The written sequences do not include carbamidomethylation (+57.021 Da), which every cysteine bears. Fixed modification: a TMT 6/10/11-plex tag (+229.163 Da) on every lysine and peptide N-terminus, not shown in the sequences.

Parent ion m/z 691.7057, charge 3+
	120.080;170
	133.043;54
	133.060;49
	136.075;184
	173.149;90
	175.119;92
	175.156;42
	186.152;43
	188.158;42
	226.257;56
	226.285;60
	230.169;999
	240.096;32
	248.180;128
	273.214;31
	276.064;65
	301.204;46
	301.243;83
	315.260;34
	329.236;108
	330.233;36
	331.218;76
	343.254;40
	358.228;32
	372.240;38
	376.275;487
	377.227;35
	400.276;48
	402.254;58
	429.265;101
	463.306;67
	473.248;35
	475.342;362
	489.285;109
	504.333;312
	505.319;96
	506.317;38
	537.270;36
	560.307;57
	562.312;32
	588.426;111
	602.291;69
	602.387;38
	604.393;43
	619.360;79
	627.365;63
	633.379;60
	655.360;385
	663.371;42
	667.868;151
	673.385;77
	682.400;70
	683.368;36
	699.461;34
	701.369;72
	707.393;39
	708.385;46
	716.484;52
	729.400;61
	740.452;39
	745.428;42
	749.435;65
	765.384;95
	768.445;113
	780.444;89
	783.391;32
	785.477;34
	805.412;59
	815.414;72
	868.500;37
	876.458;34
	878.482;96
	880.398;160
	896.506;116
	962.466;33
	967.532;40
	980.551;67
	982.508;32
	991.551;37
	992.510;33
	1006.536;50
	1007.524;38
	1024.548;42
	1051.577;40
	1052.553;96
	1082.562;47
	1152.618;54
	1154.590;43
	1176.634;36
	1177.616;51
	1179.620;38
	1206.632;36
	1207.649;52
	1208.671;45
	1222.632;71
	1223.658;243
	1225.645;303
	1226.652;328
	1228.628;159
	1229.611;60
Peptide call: AAGPELQADCDQIVK
Conf.: near certain
Modifications: only the fixed ones
Monoisotopic mass: 2072.0978 Da
Share of listed intensity explained: 38%
Bond coverage: 12 of 14
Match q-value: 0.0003
Protein: Protein mono-ADP-ribosyltransferase PARP14 (PARP14, Q460N5)
Position in protein: 840-854
Species: Homo sapiens
Neutral mass: 2072.095 Da
Matched peaks: y1 (376.275), y2 (475.342), y3 (588.426), y4 (716.484), y6 (991.551), y8 (1177.616), b1 (301.204), b2 (372.240), b3 (429.265), b5 (655.360), b6 (768.445), b7 (896.506), b8 (967.532), b9 (1082.562), y4-NH3 (699.461), y10-NH3^2+ (701.369), y11-H2O^2+ (765.384), b7-H2O (878.482), a1 (273.214), a5 (627.365), a6 (740.452), a7 (868.500), imm. C(cam) (133.043), whole tag (230.169)

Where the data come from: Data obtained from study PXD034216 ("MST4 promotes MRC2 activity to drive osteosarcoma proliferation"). The sample comes from Homo sapiens. The sample: strain: SaOS-2; material: osteosarcoma cells; tmt mix: MST4 overexpression and empty vector control, three replicates each. Protein digestion was performed with trypsin. Mass spectrometer Orbitrap Fusion, fragmentation HCD.